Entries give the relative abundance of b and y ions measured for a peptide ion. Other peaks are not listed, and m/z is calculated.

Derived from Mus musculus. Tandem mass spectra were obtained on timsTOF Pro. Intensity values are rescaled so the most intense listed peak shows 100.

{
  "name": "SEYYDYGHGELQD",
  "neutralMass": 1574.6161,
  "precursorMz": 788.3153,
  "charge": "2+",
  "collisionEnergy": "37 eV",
  "mz_values": [375.187, 380.145, 543.209, 561.251, 658.235, 698.310, 755.332, 821.299, 878.320, 918.395, 1015.379, 1033.422],
  "intensity_values": [72, 100, 55, 50, 55, 86, 58, 41, 58, 63, 72, 97],
  "ion": ["y3", "b3", "b4", "y5", "b5", "y6", "y7", "b6", "b7", "y8", "b8", "y9"]
}

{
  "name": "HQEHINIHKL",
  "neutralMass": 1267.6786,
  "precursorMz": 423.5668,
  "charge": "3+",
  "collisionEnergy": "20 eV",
  "mz_values": [323.159, 369.237, 395.167, 397.256, 502.288, 510.340, 532.226, 566.317, 569.299, 624.383, 645.310, 737.467, 759.353, 872.437],
  "intensity_values": [38, 53, 71, 45, 88, 38, 97, 88, 100, 69, 20, 51, 65, 59],
  "ion": ["b5^2", "y6^2", "b3", "y3", "y8^2", "y4", "b4", "y9^2", "b9^2", "y5", "b5", "y6", "b6", "b7"]
}

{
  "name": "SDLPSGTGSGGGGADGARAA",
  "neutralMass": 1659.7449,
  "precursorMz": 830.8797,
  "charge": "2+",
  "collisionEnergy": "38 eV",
  "mz_values": [316.150, 317.193, 388.230, 413.203, 445.252, 500.235, 560.279, 658.304, 688.337, 715.326, 745.359, 802.358, 859.379, 859.402, 946.434, 1003.455, 1104.503],
  "intensity_values": [64, 95, 45, 51, 53, 52, 11, 100, 71, 45, 71, 60, 53, 33, 61, 93, 42],
  "ion": ["b3", "y3", "y4", "b4", "y5", "b5", "y6", "b7", "y8", "b8", "y9", "b9", "b10", "y11", "y12", "y13", "y14"]
}